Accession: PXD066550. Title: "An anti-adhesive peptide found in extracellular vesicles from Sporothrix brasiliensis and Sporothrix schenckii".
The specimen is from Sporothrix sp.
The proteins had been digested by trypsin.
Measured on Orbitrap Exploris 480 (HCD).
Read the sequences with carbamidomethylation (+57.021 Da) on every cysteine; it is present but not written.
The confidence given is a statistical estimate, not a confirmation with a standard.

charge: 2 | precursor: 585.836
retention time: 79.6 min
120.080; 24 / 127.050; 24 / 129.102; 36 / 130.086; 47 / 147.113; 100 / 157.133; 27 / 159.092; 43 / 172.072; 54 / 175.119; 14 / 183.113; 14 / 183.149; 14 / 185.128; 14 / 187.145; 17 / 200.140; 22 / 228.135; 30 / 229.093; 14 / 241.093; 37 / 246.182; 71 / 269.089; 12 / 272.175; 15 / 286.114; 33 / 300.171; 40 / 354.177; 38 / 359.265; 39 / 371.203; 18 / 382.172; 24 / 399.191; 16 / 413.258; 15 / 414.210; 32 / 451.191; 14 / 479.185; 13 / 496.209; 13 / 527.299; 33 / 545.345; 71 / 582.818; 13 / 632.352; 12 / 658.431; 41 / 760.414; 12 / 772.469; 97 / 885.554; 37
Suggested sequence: GGGNLNIWLVK, firm
Mods: none
Elemental formula: C54H87N15O14
Calculated mass: 1169.6557 Da
Backbone bonds with an ion: 8 of 10
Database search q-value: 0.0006
Protein match: L-type lectin-like domain-containing protein (SEUCBS140593_002641, A0ABP0B8Z7)
Protein positions: 103-113
Fragment ions: 129.102: y_1-H2O; 130.086: y_1-NH3; 147.113: y_1; 159.092: immonium W; 172.072: b_3; 200.140: internal-NL-CO; 228.135: internal-NL; 229.093: internal-GGN; 246.182: y_2; 269.089: b_4-NH3; 272.175: internal-IW-CO; 286.114: b_4; 300.171: internal-IW; 359.265: y_3; 382.172: b_5-NH3; 414.210: internal-NIW; 496.209: b_6-NH3; 527.299: internal-LNIW; 545.345: y_4; 658.431: y_5; 772.469: y_6; 885.554: y_7